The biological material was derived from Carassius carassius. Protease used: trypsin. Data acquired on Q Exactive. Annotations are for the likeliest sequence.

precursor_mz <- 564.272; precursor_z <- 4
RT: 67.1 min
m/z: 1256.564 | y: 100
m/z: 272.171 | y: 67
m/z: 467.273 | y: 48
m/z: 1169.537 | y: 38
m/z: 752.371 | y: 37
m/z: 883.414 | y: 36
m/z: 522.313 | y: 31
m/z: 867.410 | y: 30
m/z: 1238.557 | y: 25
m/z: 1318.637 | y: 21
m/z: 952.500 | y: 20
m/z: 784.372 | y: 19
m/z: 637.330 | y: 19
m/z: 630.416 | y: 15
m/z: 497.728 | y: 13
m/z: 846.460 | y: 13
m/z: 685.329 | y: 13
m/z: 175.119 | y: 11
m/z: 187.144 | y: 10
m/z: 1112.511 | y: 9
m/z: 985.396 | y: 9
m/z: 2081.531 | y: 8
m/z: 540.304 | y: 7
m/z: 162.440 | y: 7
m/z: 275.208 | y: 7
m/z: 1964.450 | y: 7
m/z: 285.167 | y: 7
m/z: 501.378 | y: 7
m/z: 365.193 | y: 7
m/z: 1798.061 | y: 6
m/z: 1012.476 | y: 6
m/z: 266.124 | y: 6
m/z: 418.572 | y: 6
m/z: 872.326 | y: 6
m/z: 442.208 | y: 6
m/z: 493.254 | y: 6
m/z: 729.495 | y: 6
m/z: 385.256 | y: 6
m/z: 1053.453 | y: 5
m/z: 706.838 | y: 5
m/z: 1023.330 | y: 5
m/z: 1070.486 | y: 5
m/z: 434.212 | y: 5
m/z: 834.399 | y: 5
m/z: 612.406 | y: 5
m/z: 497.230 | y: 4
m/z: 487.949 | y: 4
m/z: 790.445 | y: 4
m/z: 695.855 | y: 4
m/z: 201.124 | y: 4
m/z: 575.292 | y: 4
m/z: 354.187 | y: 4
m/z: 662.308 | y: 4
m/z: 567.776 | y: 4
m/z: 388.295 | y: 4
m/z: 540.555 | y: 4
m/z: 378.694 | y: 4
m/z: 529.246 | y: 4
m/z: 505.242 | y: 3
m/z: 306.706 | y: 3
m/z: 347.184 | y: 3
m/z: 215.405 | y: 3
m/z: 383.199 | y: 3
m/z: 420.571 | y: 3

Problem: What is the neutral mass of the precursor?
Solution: 2253.059 Da, found by subtracting 1.00728 from the m/z and multiplying the difference by 4.

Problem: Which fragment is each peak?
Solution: 175.119 is y1, 201.124 is int. LS, 266.124 is int. HQ, 272.171 is y2, 347.184 is b3-H2O, 365.193 is b3, 385.256 is y3, 434.212 is b8-H2O 2+, 442.208 is y7 2+, 493.254 is b4, 497.230 is y8-H2O 2+, 497.728 is y8-NH3 2+, 522.313 is y4, 685.329 is y12 2+, 752.371 is y6, 784.372 is b7, 867.410 is b8-H2O, 883.414 is y7, 1112.511 is y9, 1169.537 is y10, 1238.557 is y11-H2O, 1256.564 is y11

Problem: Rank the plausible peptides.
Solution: NLHQSGFTLSGTQMDDHIPR (99%)